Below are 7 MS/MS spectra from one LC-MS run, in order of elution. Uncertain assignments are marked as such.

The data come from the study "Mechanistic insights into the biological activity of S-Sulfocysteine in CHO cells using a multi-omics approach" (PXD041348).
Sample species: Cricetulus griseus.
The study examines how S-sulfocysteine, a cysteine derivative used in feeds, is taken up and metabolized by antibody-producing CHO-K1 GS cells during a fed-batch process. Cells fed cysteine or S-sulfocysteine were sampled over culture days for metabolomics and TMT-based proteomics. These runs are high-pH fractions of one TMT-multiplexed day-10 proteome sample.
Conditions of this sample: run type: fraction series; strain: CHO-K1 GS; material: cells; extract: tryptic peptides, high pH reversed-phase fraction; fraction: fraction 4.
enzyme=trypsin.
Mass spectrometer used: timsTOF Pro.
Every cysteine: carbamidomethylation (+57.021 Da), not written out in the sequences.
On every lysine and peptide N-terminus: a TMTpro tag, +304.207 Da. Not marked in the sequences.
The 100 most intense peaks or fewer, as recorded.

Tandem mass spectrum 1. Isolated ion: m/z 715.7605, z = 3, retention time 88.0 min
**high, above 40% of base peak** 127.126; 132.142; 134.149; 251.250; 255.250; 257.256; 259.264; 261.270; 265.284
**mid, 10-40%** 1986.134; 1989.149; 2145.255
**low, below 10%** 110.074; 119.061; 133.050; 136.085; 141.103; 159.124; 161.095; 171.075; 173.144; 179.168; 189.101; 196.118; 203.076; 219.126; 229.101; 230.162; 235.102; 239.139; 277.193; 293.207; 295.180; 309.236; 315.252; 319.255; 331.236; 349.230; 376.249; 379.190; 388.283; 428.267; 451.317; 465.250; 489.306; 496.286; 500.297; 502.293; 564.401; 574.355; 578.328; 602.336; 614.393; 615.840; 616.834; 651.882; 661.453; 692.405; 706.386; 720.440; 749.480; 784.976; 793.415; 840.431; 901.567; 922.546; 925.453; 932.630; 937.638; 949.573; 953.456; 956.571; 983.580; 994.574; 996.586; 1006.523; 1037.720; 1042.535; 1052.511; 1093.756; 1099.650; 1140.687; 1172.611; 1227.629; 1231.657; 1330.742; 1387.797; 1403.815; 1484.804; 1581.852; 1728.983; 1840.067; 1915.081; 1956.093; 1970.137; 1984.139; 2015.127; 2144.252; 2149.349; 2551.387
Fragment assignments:
ion	m/z
y1 +K	451.32
y2 +L	564.40
y3 +P	661.45
y3^2	331.24
y4 +K	1093.76
y7^2 +SCV	720.44
b1 +C	465.25
b2 +L	578.33
b3 +Q	706.39
b4 +S	793.42
b5 +C	953.46
b6 +V	1052.51
b7 +K	1484.80
b8 +P	1581.85
a5	925.45
parent	2145.26
reporter	127.13
reporter	132.14
reporter	134.15
Leading candidate: CLQSCVKPLK, probability 0.90
Neutral mass: 2144.260 Da | Specificity: one end was not made by the enzyme

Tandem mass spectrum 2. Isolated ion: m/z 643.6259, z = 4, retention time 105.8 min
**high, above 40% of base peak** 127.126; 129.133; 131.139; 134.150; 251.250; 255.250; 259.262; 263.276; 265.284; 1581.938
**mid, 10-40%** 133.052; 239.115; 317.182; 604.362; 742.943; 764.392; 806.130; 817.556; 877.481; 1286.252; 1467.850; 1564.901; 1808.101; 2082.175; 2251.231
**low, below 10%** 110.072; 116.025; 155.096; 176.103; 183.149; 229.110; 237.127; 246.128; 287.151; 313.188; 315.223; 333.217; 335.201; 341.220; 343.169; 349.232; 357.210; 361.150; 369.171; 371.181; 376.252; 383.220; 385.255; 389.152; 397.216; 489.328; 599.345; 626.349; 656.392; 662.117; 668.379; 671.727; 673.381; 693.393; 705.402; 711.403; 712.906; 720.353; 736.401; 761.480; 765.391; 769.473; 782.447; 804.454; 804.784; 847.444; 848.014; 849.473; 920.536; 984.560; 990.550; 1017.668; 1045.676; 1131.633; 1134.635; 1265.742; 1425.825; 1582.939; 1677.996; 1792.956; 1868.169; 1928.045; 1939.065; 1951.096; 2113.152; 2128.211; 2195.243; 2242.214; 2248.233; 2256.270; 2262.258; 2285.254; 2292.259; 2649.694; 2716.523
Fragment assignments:
ion	m/z
y3 +PLR	385.26
y4 +K	817.56
y10^2	742.94
y11 +P	1581.94
y12^2 +L	848.01
y13 +I	1808.10
y14^2 +C	984.56
b1 +A	376.25
b3 +LD	604.36
b4 +C	764.39
b5 +I	877.48
b6 +L	990.55
y10-NH3	1467.85
y11-NH3	1564.90
y12-NH3	1678.00
y14-NH3	1951.10
a4	736.40
parent^2	1286.25
reporter	127.13
reporter	129.13
reporter	131.14
reporter	134.15
b4 M+1	765.39
y11 M+1	1582.94
Leading candidate: ALDCILPPTRPTDKPLR, probability 0.99
Neutral mass: 2570.474 Da | Specificity: one end was not made by the enzyme

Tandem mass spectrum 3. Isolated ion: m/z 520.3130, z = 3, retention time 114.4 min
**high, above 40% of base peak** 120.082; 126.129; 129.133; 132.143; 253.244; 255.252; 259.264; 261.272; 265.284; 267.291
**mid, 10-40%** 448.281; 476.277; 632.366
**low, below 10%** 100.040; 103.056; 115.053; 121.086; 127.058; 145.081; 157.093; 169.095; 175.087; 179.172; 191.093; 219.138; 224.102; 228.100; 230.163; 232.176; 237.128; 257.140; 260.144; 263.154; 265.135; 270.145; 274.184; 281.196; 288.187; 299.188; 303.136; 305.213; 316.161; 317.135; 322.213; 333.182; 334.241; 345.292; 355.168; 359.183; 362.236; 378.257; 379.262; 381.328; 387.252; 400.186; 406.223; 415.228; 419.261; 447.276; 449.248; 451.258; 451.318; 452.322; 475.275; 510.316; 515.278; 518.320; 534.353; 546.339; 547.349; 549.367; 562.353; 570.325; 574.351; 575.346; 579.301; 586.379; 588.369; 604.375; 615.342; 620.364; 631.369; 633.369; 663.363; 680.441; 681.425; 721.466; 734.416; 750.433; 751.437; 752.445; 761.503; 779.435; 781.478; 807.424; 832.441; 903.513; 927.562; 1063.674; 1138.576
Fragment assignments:
ion	m/z
y1 +K	451.32
y2 +T[Dehydrated]	534.35
y3 +F	681.43
y5 +FV	927.56
b1 +G	362.24
b2 +N	476.28
b3 +V	575.35
b4 +G	632.37
b5 +F	779.44
b4-NH3	615.34
a1	334.24
a2	448.28
a3	547.35
a4	604.38
a5	751.44
imm(F)	120.08
intact tag	305.21
reporter	126.13
reporter	129.13
reporter	132.14
imm(F) M+1	121.09
y1 M+1	452.32
b4 M+1	633.37
a5 M+1	752.45
Leading candidate: GNVGFVFT[Dehydrated]K, probability 0.85 / something unlisted, probability 0.15
Neutral mass: 1557.917 Da

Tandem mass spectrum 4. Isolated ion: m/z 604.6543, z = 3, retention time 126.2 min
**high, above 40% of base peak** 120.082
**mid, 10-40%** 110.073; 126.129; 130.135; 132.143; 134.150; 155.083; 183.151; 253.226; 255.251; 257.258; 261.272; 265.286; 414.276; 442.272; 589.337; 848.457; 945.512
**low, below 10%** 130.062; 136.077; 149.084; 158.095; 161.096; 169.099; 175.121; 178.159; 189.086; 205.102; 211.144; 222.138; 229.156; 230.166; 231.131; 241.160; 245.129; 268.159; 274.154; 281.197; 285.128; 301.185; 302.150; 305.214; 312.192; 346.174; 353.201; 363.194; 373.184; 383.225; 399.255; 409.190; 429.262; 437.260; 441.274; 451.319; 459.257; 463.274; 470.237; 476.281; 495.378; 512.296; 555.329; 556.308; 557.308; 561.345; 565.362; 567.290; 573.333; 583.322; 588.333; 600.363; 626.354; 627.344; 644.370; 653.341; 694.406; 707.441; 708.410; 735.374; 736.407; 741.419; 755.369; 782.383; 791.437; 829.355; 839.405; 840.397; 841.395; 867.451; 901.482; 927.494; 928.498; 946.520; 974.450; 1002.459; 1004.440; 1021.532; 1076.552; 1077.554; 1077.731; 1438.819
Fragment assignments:
ion	m/z
y1 +R	175.12
y3 +TS	363.19
y4 +L	476.28
y5 +P	573.33
y6 +A	644.37
y7 +F	791.44
y8 +G	848.46
y9 +P	945.51
y10 +M	1076.55
b1 +H	442.27
b2 +F	589.34
b3 +F	736.41
b4 +M	867.45
y3-NH3	346.17
y4-NH3	459.26
y5-NH3	556.31
y6-H2O	626.35
y6-NH3	627.34
y9-H2O	927.49
a1	414.28
a2	561.35
a3	708.41
int. TS	189.09
int. PL	211.14
int. PGF	302.15
int. PLT	312.19
int. PGFA	373.18
int. APLT	383.23
int. PGFAP	470.24
int. PGFAPL	583.32
imm(H)	110.07
imm(F)	120.08
intact tag	305.21
reporter	126.13
reporter	130.14
reporter	132.14
reporter	134.15
y5-NH3 M+1	557.31
y9 M+1	946.52
y10 M+1	1077.55
Leading candidate: HFFMPGFAPLTSR, probability 0.99
Neutral mass: 1810.941 Da | Specificity: one end was not made by the enzyme

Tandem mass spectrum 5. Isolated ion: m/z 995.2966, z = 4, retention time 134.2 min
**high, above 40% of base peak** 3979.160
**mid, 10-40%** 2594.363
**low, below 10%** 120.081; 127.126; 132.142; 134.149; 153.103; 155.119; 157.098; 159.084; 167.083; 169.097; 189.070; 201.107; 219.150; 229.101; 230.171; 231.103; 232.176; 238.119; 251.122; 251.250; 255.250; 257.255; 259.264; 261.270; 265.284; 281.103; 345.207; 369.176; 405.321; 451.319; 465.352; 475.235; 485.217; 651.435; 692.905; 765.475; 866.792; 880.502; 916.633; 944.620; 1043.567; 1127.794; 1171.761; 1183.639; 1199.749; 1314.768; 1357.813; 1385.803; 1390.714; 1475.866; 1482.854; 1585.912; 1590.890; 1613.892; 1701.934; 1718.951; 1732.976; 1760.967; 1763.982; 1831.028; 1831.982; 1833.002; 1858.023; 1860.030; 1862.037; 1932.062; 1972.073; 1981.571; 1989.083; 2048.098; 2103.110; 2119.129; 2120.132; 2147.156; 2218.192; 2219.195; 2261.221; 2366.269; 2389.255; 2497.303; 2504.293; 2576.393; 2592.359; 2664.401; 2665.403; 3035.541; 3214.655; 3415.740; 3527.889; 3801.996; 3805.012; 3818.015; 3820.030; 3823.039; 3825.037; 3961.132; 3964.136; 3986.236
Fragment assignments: none
Leading candidate: unknown
Neutral mass: 3977.157 Da

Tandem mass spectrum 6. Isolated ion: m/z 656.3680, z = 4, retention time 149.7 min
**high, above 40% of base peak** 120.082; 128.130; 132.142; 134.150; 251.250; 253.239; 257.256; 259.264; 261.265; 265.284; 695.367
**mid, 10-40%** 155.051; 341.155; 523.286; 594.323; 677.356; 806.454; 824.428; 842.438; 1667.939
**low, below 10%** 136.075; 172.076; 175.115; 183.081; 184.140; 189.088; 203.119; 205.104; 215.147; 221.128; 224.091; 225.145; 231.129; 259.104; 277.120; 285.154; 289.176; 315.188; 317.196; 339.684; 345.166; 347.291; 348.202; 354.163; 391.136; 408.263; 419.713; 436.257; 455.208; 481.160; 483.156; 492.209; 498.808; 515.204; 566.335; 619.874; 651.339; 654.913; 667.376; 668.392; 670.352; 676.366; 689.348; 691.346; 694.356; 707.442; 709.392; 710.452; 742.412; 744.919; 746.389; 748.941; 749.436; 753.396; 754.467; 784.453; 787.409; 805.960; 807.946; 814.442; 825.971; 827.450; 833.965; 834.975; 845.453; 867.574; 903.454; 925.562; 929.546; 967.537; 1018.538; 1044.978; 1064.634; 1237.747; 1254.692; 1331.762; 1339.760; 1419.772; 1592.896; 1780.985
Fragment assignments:
ion	m/z
y4	867.57
y5^2 +E	498.81
y7 +IQ	1237.75
y10^2 +STA	748.94
y11^2 +N	805.96
y12 +G	1667.94
b1 +M	436.26
b2 +S	523.29
b3 +A	594.32
b4 +T	695.37
b5 +F	842.44
y11-H2O	1592.90
b4-H2O	677.36
b5-H2O	824.43
a1	408.26
a3	566.34
a4	667.38
a5	814.44
int. GNS	259.10
int. IGN	285.15
imm(F)	120.08
reporter	128.13
reporter	132.14
reporter	134.15
Leading candidate: MSATFIGNSTAIQELFKR, probability 0.90
Neutral mass: 2621.443 Da

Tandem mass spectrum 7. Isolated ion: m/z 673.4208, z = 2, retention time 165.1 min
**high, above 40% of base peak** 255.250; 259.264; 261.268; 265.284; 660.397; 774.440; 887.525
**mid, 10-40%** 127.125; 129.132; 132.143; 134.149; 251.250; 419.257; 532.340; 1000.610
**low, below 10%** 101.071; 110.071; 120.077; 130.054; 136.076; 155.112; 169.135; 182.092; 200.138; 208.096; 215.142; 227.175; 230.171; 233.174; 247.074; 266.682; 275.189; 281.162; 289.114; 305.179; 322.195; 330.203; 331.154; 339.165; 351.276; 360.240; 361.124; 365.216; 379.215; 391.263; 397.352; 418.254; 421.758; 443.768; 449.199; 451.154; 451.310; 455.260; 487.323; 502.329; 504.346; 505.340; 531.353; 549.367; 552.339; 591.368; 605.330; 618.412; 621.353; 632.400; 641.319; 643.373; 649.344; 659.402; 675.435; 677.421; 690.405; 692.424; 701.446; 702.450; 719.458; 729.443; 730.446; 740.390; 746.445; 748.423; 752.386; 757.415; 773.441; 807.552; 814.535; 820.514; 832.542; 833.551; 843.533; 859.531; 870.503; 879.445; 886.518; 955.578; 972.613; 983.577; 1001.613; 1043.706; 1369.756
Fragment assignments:
ion	m/z
b1 +N	419.26
b2 +L	532.34
b3 +Q	660.40
b4 +N	774.44
b5 +L	887.53
b6 +L	1000.61
b3-NH3	643.37
b4-NH3	757.42
b5-NH3	870.50
b6-NH3	983.58
a1	391.26
a2	504.35
a3	632.40
a4	746.45
a5	859.53
a6	972.61
int. LL	227.18
imm(Q)	101.07
reporter	127.13
reporter	129.13
reporter	132.14
reporter	134.15
b6 M+1	1001.61
Leading candidate: NLQNLLILT, probability 0.98
Neutral mass: 1344.827 Da | Specificity: one end was not made by the enzyme